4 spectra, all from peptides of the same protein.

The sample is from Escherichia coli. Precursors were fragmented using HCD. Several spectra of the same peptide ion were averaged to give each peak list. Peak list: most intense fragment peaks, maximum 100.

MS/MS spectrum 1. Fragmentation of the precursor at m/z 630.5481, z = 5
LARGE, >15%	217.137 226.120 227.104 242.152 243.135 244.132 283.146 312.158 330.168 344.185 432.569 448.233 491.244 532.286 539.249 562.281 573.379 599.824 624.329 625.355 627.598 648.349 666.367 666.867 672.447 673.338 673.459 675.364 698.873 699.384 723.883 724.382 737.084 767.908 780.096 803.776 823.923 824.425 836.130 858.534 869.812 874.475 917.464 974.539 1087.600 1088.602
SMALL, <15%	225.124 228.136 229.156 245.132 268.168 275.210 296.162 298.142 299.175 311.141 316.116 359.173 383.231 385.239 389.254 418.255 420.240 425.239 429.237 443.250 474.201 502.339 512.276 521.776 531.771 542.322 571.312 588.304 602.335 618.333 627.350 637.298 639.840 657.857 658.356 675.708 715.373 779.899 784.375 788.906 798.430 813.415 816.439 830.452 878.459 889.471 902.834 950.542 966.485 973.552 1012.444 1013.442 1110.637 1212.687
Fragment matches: 225.124 b2-H2O, 228.136 internal GVA, 243.135 b2, 298.142 internal PAE, 312.158 b3-H2O, 330.168 b3, 359.173 internal DSR, 418.255 y3, 425.239 b4-H2O, 429.237 internal ESLV, 432.569 y12³⁺, 443.250 b4, 521.776 y9²⁺, 542.322 b5, 571.312 y10²⁺, 599.824 y11²⁺, 625.355 b6-H2O, 639.840 y12-NH3²⁺, 648.349 y12²⁺, 675.708 y18³⁺, 698.873 y13²⁺, 699.384 y19³⁺, 737.084 y20³⁺, 780.096 y21³⁺, 803.776 y22³⁺, 836.130 y23³⁺, 869.812 y24³⁺, 878.459 y16²⁺, 902.834 y25³⁺
Peptide matches: {"IESLVTPAELALRYPVTPGVATHVTDSRR": "99%"}

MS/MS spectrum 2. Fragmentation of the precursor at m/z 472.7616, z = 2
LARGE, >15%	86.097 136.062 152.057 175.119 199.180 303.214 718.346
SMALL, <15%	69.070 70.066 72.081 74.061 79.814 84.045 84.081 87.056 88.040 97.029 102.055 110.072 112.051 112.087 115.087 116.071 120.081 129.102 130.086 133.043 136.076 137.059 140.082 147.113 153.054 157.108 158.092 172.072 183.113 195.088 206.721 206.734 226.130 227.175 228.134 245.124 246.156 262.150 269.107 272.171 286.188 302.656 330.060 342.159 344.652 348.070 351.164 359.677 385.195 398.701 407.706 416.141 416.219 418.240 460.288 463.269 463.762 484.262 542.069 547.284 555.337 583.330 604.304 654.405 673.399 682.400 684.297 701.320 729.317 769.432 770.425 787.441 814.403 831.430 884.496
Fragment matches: 84.045 imm. E-H2O, 84.081 imm. K-NH3, 86.097 imm. L/I, 87.056 imm. N, 88.040 imm. D, 102.055 imm. E, 112.087 imm. R-NH3, 157.108 y1-H2O, 158.092 y1-NH3, 172.072 internal NG, 175.119 y1, 199.180 a2, 227.175 b2, 228.134 internal LN, 286.188 y2-NH3, 302.656 y5²⁺, 303.214 y2, 351.164 y6-NH3²⁺, 359.677 y6²⁺, 407.706 y7-NH3²⁺, 416.141 internal NGED, 416.219 y7²⁺, 418.240 y3, 547.284 y4, 604.304 y5, 701.320 y6-NH3, 718.346 y6, 814.403 y7-NH3, 831.430 y7
Peptide matches: {"ILNGEDKR": "99%"}

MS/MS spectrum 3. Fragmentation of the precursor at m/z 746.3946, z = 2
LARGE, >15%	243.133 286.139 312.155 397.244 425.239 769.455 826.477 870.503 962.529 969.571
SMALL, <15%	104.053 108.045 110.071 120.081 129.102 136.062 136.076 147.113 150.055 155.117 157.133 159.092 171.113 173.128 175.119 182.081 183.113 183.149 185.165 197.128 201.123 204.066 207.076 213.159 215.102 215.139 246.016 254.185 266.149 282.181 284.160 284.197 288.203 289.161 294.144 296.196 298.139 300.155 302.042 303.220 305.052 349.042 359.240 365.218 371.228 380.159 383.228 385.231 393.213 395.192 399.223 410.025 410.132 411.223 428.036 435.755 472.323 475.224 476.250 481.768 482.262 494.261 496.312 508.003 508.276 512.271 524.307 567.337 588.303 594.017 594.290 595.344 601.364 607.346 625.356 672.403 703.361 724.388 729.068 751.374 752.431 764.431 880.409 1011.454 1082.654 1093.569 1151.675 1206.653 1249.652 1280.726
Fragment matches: 173.128 internal VT-CO, 175.119 y1, 183.113 internal VT-H2O, 185.165 internal LV-CO, 201.123 internal VT, 213.159 internal LV, 215.139 a2, 243.133 b2, 288.203 y2, 298.139 internal PAE, 312.155 b3-H3PO4, 359.240 y3, 380.159 internal S[+79.9663]LV, 385.231 y7²⁺, 410.132 b3, 411.223 internal PAEL, 425.239 b4-H3PO4, 435.755 y8²⁺, 472.323 y4, 482.262 internal PAELA, 524.307 b5-H3PO4, 595.344 internal PAELAL, 601.364 y5, 625.356 b6-H3PO4, 672.403 y6, 752.431 y7-NH3, 769.455 y7, 870.503 y8, 969.571 y9, 1082.654 y10, 1151.675 y11-H3PO4, 1249.652 y11, 1280.726 y12-H3PO4
Peptide matches: {"IES[+79.9663]LVTPAELALR": "99%"}

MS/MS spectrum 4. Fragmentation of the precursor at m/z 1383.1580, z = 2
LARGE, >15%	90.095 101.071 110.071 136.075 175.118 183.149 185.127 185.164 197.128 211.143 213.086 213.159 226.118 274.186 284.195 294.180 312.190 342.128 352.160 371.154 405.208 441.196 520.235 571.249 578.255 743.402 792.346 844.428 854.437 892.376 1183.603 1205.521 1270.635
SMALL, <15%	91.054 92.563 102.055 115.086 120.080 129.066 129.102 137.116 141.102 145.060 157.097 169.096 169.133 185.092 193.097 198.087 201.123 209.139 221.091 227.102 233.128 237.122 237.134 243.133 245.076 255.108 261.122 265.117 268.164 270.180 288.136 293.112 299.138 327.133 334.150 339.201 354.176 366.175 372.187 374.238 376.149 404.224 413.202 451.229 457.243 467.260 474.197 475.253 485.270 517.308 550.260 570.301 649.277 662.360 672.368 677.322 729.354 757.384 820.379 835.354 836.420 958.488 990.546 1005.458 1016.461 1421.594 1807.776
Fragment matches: 101.071 imm. Q, 102.055 imm. E, 136.075 imm. Y, 175.118 y1, 185.164 a2, 213.159 b2, 270.180 b3, 294.180 internal PLT-H2O, 312.190 internal PLT, 339.201 b4-H2O, 372.187 internal VGSQ, 405.208 y3, 467.260 b5-H2O, 475.253 internal PLTY, 485.270 b5, 520.235 y4, 649.277 y5, 835.354 y6, 892.376 y7, 1005.458 y8, 1205.521 y10, 1421.594 y12
Peptide matches: {"IVGSQPLTYGQSITDPCLGWEDTER": "99%"}

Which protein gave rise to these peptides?
Phospho-2-dehydro-3-deoxyheptonate aldolase, Trp-sensitive (aroH, P00887).

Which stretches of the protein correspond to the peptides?
IESLVTPAELALR (12-24), IESLVTPAELALRYPVTPGVATHVTDSRR (12-40), ILNGEDKR (45-52), IVGSQPLTYGQSITDPCLGWEDTER (311-335).

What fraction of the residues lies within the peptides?
Coverage 18% (62/348 residues).